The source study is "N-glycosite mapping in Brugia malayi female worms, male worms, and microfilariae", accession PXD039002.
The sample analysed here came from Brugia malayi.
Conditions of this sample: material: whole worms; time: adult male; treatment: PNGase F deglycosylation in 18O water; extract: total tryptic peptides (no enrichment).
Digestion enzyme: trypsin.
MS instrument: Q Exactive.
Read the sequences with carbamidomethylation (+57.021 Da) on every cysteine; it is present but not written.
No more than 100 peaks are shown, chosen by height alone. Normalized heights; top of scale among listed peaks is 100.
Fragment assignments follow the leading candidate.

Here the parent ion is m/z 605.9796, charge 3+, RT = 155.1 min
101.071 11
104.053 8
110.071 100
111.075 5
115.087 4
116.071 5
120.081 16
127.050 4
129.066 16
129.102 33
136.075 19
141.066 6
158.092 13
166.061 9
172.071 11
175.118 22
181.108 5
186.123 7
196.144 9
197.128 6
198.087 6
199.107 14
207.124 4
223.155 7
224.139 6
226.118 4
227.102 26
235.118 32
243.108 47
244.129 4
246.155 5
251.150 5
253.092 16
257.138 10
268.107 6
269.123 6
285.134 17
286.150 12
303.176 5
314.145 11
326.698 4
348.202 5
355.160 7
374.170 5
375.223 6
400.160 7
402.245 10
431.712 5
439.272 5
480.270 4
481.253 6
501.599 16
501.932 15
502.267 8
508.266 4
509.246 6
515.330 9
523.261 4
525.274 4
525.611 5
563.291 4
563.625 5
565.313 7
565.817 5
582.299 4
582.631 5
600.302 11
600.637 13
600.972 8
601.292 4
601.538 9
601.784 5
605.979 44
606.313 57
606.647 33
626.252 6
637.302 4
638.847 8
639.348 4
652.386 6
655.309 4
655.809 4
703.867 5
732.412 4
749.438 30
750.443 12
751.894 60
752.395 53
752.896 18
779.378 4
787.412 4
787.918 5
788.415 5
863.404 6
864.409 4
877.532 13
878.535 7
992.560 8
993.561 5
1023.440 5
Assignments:
ion	m/z
a2	101.071
immonium H	110.071
immonium H 13C	111.075
immonium F	120.081
b2	129.066
y1-NH3	158.092
int(GN)	172.071
y1	175.118
int(PE-CO)	199.107
int(PH-CO)	207.124
int(HI-CO)	223.155
int(PE)	227.102
int(PH)	235.118
b3	243.108
int(DK)	244.129
int(HI)	251.150
int(HD)	253.092
int(FH-CO)	257.138
int(FH)	285.134
y2-NH3	286.150
y2	303.176
b4	314.145
y5++	326.698
int(PHI)	348.202
int(PEF)	374.170
y6++	375.223
int(FHD)	400.160
y3	402.245
y7++	439.272
y4	515.330
y13+++	525.274
y13+++ 13C	525.611
y14+++	563.291
y14+++ 13C	563.625
y9++	565.313
y9++ 13C	565.817
y15+++	582.299
y15+++ 13C	582.631
precursor-NH3+++	600.302
precursor-NH3+++ 13C	600.637
precursor-NH3+++ 13C2	600.972
precursor+++	605.979
precursor+++ 13C	606.313
precursor+++ 13C2	606.647
int(PEFHD)	626.252
y10++	638.847
y10++ 13C	639.348
y5	652.386
y6-NH3	732.412
y6	749.438
y6 13C	750.443
y12++	751.894
y12++ 13C	752.395
y12++ 13C2	752.896
y13++	787.412
y13++ 13C	787.918
y13++ 13C2	788.415
y7	877.532
y7 13C	878.535
y8	992.560
y8 13C	993.561
Ranked matches:
1) AGNAPEFHDKPHIVQR (99%)
Elemental formula: C80H122N26O23 | Theoretical neutral mass: 1814.9176 Da | Mass error: -0.4 ppm | Matched intensity: 77% | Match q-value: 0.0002 | Neutral mass: 1814.917 Da | Residues whose order the peaks leave open: P5-E6